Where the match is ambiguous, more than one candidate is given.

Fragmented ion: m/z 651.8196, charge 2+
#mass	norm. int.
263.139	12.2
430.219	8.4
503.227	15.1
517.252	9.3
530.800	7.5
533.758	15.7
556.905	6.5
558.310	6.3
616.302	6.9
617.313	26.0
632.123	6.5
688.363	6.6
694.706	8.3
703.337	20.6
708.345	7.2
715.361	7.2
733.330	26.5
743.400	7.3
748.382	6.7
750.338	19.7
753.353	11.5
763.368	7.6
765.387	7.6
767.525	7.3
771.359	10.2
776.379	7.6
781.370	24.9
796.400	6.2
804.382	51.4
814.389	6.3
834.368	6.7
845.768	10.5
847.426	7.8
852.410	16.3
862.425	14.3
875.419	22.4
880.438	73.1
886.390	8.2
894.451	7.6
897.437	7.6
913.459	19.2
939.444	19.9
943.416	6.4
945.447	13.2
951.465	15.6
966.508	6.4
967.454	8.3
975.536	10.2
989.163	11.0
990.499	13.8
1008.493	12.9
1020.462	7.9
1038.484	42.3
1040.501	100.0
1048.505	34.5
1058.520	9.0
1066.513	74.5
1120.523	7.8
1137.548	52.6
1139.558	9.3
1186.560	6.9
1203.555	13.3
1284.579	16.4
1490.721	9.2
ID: VYTSKSDVWAF
Match confidence: almost certain, 99%
Monoisotopic mass: 1301.6292 Da; Mass error: -3.5 ppm; Matched intensity: 44%; Bonds covered: 8 of 10; Protein match: Tyrosine-protein kinase Mer (MERTK, Q12866); Order not fixed by the main ion series: K5-D7
Interpreted peaks: {"b2": 263.139, "b9++": 533.758, "b7-H2O": 763.368, "b7": 781.370, "y7": 852.410, "b8-H2O": 862.425, "b8": 880.438, "y8": 939.444, "y9": 1040.501, "b9-H2O": 1048.505, "b9": 1066.513, "b10-NH3": 1120.523, "b10": 1137.548, "y10-NH3": 1186.560, "y10": 1203.555}

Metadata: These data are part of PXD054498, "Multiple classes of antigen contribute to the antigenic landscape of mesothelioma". The sample was taken from Homo sapiens. Enzyme field: none; sample not digested. The spectra were recorded on Bruker Daltonics timsTOF series.